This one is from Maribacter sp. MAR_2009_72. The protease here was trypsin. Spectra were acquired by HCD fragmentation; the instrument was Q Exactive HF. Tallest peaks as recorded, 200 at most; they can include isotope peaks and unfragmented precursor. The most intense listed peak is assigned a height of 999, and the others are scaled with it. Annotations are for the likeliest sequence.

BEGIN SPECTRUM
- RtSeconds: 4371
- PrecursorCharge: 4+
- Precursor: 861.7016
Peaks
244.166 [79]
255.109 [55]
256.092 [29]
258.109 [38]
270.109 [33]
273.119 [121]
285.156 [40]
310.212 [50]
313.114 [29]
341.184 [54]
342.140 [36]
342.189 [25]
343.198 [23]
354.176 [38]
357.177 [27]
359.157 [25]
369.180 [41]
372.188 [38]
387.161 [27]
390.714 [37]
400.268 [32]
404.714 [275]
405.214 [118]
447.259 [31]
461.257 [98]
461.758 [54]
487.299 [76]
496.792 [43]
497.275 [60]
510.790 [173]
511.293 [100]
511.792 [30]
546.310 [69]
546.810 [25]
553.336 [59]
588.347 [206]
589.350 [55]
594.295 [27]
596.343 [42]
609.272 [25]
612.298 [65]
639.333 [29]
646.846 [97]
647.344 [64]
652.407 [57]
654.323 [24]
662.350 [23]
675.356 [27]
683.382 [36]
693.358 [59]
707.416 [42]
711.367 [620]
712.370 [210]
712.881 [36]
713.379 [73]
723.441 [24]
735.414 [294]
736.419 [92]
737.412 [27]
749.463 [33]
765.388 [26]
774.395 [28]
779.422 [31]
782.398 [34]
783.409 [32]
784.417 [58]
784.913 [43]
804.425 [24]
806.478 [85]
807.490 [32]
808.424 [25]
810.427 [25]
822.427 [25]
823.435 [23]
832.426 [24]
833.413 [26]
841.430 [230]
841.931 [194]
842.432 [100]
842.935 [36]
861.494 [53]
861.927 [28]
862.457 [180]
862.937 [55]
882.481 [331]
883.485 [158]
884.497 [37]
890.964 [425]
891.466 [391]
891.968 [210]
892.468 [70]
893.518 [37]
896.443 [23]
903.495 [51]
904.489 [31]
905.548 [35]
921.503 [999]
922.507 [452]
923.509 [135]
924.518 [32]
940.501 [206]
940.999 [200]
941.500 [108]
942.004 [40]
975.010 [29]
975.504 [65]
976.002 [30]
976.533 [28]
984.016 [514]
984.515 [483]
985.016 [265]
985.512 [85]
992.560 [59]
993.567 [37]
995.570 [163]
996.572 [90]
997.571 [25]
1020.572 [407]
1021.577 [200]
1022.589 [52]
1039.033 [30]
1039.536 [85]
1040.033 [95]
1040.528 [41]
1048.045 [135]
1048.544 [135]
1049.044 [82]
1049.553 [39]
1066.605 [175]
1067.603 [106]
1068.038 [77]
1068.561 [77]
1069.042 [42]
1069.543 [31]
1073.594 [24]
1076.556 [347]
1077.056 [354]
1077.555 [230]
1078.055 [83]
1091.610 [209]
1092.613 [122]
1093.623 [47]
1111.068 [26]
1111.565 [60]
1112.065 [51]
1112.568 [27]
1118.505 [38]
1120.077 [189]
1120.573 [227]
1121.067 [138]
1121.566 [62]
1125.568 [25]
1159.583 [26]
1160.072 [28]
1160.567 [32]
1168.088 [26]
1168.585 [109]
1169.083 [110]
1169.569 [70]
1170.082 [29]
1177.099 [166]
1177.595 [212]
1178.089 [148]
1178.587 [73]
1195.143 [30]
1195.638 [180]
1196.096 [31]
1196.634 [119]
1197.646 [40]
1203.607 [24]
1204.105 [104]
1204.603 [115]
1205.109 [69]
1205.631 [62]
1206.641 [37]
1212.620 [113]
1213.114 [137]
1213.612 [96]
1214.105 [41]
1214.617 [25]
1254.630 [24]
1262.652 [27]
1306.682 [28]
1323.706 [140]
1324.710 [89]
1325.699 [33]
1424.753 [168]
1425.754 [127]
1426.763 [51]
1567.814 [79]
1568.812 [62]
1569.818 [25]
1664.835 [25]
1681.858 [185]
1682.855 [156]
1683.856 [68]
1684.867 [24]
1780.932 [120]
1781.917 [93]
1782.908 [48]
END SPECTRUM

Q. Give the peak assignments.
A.
y2: 244.166
y3: 400.268
y4: 487.299
y5: 588.347
y6: 735.414
y7: 882.481
y8: 995.570
y9: 1066.605
y10: 1195.638
y11: 1323.706
y12: 1424.753
y12^2: 712.881
y13: 1567.814
y13^2: 784.417
y14: 1681.858
y14^2: 841.430
y15: 1780.932
y15^2: 890.964
y16^2: 940.501
y17^2: 984.016
y18^2: 1048.045
y19^2: 1076.556
y20^2: 1120.077
y21^2: 1177.099
y22^2: 1212.620
b3: 270.109
b4: 369.180
b5: 497.275
b6: 612.298
b7: 711.367
b8: 808.424
b8^2: 404.714
b9: 921.503
b9^2: 461.257
b10: 1020.572
b10^2: 510.790
b11: 1091.610
b11^2: 546.310
b13^2: 646.846
b14^2: 675.356
y11-NH3: 1306.682
y14-NH3: 1664.835
y17-H2O^2: 975.010
y17-NH3^2: 975.504
y18-H2O^2: 1039.033
y18-NH3^2: 1039.536
y19-NH3^2: 1068.038
y20-H2O^2: 1111.068
y20-NH3^2: 1111.565
y21-H2O^2: 1168.088
y21-NH3^2: 1168.585
y22-H2O^2: 1203.607
y22-NH3^2: 1204.105
b7-H2O: 693.358
b9-H2O: 903.495
b11-H2O: 1073.594
b16-NH3^2: 774.395
a4: 341.184
int. ANS-H2O: 255.109
int. NE(+14.02): 258.109
int. ANS: 273.119
int. VAN: 285.156
int. VPL: 310.212
int. VKD: 343.198
int. VNE(+14.02): 357.177
int. NE(+14.02)T: 359.157
int. VANS: 372.188
int. NSGQ: 387.161
a4 isotope: 342.189
b8^2 isotope: 405.214
b9^2 isotope: 461.758
b10^2 isotope: 511.293
b10^2 2nd isotope: 511.792
b11^2 isotope: 546.810
y5 isotope: 589.350
b13^2 isotope: 647.344
b7 isotope: 712.370
b7 2nd isotope: 713.379
y6 isotope: 736.419
y13^2 isotope: 784.913
y14^2 isotope: 841.931
y14^2 2nd isotope: 842.432
y14^2 3rd isotope: 842.935
y7 isotope: 883.485
y15^2 isotope: 891.466
y15^2 2nd isotope: 891.968
y15^2 3rd isotope: 892.468
b9 isotope: 922.507
b9 2nd isotope: 923.509
b9 3rd isotope: 924.518
y16^2 isotope: 940.999
y16^2 2nd isotope: 941.500
y16^2 3rd isotope: 942.004
y17-NH3^2 isotope: 976.002
y17^2 isotope: 984.515
y17^2 2nd isotope: 985.016
y17^2 3rd isotope: 985.512
y8 isotope: 996.572
y8 2nd isotope: 997.571
b10 isotope: 1021.577
b10 2nd isotope: 1022.589
y18-NH3^2 isotope: 1040.033
y18-NH3^2 2nd isotope: 1040.528
y18^2 isotope: 1048.544
y18^2 2nd isotope: 1049.044
y18^2 3rd isotope: 1049.553
y9 isotope: 1067.603
y19^2 isotope: 1077.056
y19^2 2nd isotope: 1077.555
y19^2 3rd isotope: 1078.055
b11 isotope: 1092.613
b11 2nd isotope: 1093.623
y20-NH3^2 isotope: 1112.065
y20-NH3^2 2nd isotope: 1112.568
y20^2 isotope: 1120.573
y20^2 2nd isotope: 1121.067
y20^2 3rd isotope: 1121.566
y21-NH3^2 isotope: 1169.083
y21^2 isotope: 1177.595
y21^2 2nd isotope: 1178.089
y21^2 3rd isotope: 1178.587
y10 isotope: 1196.634
y10 2nd isotope: 1197.646
y22-NH3^2 isotope: 1204.603
y22-NH3^2 2nd isotope: 1205.109
y22^2 isotope: 1213.114
y22^2 2nd isotope: 1213.612
y22^2 3rd isotope: 1214.105
y11 isotope: 1324.710
y12 isotope: 1425.754
y12 2nd isotope: 1426.763
y13 isotope: 1568.812
y13 2nd isotope: 1569.818
y14 isotope: 1682.855
y14 2nd isotope: 1683.856
y14 3rd isotope: 1684.867

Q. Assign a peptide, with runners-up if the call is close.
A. DGPVKDVPLVANSGQSVVNE(+14.02)TQEALFFTSRPK
Match confidence: high